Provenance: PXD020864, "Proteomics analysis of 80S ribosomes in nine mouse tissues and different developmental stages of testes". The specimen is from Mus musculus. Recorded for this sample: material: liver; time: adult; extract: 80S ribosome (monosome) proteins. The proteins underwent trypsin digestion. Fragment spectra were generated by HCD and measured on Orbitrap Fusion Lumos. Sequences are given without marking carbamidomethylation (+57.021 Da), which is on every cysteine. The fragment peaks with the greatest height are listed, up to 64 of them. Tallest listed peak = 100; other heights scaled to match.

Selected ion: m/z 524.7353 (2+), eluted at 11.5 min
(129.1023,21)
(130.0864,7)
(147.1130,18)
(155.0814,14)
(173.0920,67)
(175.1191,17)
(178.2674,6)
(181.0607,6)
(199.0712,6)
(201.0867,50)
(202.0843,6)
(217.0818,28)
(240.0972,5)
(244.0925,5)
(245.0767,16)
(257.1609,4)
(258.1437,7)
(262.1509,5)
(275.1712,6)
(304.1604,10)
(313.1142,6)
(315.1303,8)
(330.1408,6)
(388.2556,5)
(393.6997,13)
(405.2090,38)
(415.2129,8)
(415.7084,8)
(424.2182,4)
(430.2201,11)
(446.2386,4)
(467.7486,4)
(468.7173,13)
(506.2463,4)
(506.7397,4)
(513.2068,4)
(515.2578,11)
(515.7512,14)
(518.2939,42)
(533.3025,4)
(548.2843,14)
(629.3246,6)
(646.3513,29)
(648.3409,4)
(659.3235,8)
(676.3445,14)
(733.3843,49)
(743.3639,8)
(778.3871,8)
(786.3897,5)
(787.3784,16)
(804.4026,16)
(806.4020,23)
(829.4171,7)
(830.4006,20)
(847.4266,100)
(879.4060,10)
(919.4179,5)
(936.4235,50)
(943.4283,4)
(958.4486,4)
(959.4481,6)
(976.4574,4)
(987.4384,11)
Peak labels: 129.1023 y1-H2O | 130.0864 y1-NH3 | 147.1130 y1 | 217.0818 a2 | 245.0767 b2 | 257.1609 y2-H2O | 258.1437 y2-NH3 | 275.1712 y2 | 388.2556 y3 | 548.2843 y4 | 659.3235 y5-NH3 | 676.3445 y5 | 787.3784 y6-NH3 | 804.4026 y6
Plausible peptides:
- DEQQCLQK - 90%
Modified residues: only the fixed ones | Formula: C41H69N13O17S | Mass error: -9.0 ppm | Share of listed intensity explained: 19% | Bonds covered: 6 of 7 | From protein: Delta(14)-sterol reductase TM7SF2 (Tm7sf2, Q71KT5) | Residues: 390-397 | Observed mass: 1047.456 Da | Order not shown by the fragments: D1-E2
Probable second peptide in the scan: AENSQLTER (2+), giving 175.1191 y1 | 201.0867 b2 | 304.1604 y2 | 315.1303 b3 | 405.2090 y3 | 518.2939 y4 | 646.3513 y5 | 733.3843 y6 | 847.4266 y7